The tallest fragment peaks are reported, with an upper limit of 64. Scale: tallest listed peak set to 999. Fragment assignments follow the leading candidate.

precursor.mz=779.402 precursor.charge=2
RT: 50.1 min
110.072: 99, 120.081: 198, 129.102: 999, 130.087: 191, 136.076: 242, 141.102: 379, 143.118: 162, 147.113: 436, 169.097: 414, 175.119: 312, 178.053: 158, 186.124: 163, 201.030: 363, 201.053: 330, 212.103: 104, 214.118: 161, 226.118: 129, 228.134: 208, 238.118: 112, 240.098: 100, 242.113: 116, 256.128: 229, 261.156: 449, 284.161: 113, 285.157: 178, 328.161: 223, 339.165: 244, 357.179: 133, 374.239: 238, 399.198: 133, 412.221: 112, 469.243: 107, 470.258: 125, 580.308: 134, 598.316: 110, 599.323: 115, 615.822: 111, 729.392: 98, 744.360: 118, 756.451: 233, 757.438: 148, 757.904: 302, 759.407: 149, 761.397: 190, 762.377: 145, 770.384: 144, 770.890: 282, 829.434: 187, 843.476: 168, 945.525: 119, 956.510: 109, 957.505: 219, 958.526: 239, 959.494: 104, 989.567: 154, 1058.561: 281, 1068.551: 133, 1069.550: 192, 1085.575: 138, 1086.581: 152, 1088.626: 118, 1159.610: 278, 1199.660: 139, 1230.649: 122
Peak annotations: y1 = 175.119 | parent-NH3^2 = 770.890 | y9 = 1058.561 | y10 = 1159.610 | internal-NEL-H2O = 339.165 | b3 = 328.161 | a2 = 186.124 | b2 = 214.118 | y6 = 759.407 | y10^2 = 580.308 | b4 = 399.198 | internal-NEL = 357.179 | y11 = 1230.649 | y11^2 = 615.822 | y13^2 = 729.392
Hits:
* [Carbamyl]-GLNATGNKNELVER | medium

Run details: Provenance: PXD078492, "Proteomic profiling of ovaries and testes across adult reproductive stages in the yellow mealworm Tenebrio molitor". organism=Tenebrio molitor. Gonad proteins digested to peptides; EASY-nLC 1200 with C18 trap and 15 cm analytical column, 120-min gradient, Q Exactive HF, data-dependent acquisition. Conditions of this sample: material: ovary; time: 1 days post-eclosion. Cleaved with trypsin. Instrument used: Q Exactive HF. Fragmentation used: HCD.